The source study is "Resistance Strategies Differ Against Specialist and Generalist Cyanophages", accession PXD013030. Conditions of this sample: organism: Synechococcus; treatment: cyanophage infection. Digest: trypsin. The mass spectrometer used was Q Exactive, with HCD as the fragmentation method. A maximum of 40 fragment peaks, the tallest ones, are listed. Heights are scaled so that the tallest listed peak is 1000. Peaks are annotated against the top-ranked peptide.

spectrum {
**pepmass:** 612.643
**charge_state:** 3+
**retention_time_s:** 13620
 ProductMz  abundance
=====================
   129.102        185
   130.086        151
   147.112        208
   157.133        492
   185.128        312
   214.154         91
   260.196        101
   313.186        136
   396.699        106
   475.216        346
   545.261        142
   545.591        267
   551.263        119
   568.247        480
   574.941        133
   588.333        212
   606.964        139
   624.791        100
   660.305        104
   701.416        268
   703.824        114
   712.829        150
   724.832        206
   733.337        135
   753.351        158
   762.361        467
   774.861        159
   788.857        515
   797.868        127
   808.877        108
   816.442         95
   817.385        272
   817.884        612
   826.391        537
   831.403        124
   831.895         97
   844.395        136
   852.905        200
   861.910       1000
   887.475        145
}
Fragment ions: 147.112: y_1+; 260.196: y_2+; 588.333: y_5+; 701.416: y_6+; 816.442: y_7+; 887.475: y_8+; 712.829: y_12++; 762.361: y_13++; 826.391: y_14++; 551.263: y_14+++; 861.910: y_15++; 574.941: y_15+++; 185.128: b_2+; 313.186: b_3+; 129.102: y_1-H2O+; 130.086: y_1-NH3+; 703.824: y_12-H2O++; 753.351: y_13-H2O++; 817.385: y_14-H2O++; 817.884: y_14-NH3++; 852.905: y_15-H2O++; 157.133: a_2+; 606.964: precursor-NH3+++
Proposed peptide: LAQVEQLEADLAEQLK with a potassium ion in place of a proton (+37.956 Da); the site is not settled (confidence 90%)
Precursor neutral mass: 1834.907 Da